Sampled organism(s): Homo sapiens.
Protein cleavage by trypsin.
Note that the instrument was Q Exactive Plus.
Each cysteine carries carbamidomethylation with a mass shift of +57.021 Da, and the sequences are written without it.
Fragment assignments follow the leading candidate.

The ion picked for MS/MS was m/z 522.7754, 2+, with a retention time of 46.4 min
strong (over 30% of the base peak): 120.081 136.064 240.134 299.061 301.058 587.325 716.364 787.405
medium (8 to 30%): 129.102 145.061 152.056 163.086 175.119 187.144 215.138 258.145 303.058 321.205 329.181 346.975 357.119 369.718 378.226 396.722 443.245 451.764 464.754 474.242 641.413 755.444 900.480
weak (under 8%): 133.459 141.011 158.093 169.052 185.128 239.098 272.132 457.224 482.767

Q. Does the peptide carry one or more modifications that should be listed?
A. Yes (carbamylation on the N-terminus).

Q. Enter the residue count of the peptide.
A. It contains 9 residues.

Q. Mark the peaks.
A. 145.061: b1, 158.093: y1-NH3, 175.119: y1, 185.128: LA internal, 240.134: b2-H2O, 258.145: b2, 272.132: y2-NH3, 329.181: b3, 474.242: y4, 587.325: y5, 716.364: y6, 787.405: y7

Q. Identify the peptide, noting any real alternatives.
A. {"(+43.01)-TLAEINANR": "90%"}